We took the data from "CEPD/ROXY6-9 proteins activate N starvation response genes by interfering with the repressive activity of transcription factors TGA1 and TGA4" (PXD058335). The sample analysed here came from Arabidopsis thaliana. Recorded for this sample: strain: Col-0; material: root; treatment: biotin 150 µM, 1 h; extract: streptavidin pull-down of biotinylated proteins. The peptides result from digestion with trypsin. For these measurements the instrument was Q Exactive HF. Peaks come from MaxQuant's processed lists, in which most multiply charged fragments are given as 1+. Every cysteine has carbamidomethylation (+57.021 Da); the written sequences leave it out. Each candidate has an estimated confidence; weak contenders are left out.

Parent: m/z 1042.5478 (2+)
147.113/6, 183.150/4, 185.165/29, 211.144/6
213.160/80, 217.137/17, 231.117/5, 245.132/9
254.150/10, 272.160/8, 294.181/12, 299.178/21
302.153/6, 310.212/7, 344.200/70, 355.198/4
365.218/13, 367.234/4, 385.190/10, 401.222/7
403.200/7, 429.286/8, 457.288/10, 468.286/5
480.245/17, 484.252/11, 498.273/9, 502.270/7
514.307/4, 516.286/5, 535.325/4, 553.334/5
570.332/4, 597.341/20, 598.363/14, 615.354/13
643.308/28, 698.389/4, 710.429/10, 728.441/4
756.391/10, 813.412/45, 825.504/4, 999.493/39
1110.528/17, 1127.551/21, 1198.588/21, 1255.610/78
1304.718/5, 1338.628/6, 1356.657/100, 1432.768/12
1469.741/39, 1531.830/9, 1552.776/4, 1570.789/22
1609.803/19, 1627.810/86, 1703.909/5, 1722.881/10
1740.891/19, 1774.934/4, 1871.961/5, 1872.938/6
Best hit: IVMIGTLTGAQWGLYDAFK, 0.99
Modified residues: none
Formula: C98H150N22O26S
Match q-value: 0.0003
From protein: Mitochondrial phosphate carrier protein 3, mitochondrial (MPT3, Q9FMU6)
Order taken from the database: I1-V2
Explained peaks: y1 at 147.113 | y2 at 294.181 | y3 at 365.218 | y4 at 480.245 | y5 at 643.308 | y6 at 756.391 | y7 at 813.412 | y8 at 999.493 | y9 at 1127.551 | y10 at 1198.588 | y11 at 1255.610 | y12 at 1356.657 | y13 at 1469.741 | y14 at 1570.789 | y15 at 1627.810 | y16 at 1740.891 | b2 at 213.160 | b3 at 344.200 | b4 at 457.288 | b5 at 514.307 | b6 at 615.354 | b7 at 728.441 | y9-NH3 at 1110.528 | y14-H2O at 1552.776 | y15-H2O at 1609.803 | y16-H2O at 1722.881 | b6-H2O at 597.341 | b7-H2O at 710.429 | a2 at 185.165 | a4 at 429.286 | internal MI-CO at 217.137 | internal VM at 231.117 | internal MI at 245.132 | internal IGT-H2O at 254.150 | internal IGT at 272.160 | internal MIG at 302.153 | internal VMIG at 401.222 | internal MIGT at 403.200